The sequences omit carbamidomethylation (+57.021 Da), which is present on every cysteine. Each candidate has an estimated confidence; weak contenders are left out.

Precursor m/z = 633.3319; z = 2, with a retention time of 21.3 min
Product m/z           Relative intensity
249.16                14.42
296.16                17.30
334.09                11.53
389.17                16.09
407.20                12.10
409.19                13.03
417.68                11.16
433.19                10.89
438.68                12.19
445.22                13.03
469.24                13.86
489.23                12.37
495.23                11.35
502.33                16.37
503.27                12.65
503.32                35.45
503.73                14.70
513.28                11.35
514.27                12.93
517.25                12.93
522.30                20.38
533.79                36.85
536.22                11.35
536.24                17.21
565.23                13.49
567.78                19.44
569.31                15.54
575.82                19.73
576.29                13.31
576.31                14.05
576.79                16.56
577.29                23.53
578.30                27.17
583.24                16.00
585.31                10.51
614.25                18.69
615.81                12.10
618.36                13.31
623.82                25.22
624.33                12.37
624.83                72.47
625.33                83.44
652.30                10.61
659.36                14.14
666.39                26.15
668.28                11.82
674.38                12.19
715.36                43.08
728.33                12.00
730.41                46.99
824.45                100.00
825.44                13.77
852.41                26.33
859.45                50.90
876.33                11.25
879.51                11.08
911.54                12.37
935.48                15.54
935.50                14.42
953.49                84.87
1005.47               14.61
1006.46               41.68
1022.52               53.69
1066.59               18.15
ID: DKYENNELLK - 0.90
Calculated mass: 1264.6299 Da
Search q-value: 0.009
Measured neutral mass: 1264.649 Da
Order not fixed by the main ion series: E7-L8, L9-K10
Peaks accounted for: 389.17 [b3-H2O], 407.20 [b3], 438.68 [b7-NH3 2+], 502.33 [y4], 503.73 [b8 2+], 536.24 [b4], 575.82 [y9 2+], 624.33 [p-H2O 2+], 624.83 [p-NH3 2+], 625.33 [p-NH3 2+ iso1], 730.41 [y6], 859.45 [y7], 876.33 [b7-NH3], 1005.47 [y8-NH3], 1006.46 [b8], 1022.52 [y8]
Probably mixed in: EAIEGTYIDKK, charge 2, m/z 633.83; its peaks: 503.32 [y4], 666.39 [y5], 824.45 [y7], 1066.59 [y9]

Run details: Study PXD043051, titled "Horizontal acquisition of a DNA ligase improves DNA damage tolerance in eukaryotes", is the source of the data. Sample species: Adineta vaga. Recorded for this sample: material: whole animal soluble protein extract. Digestion of the proteins employed trypsin. The instrument was timsTOF Pro.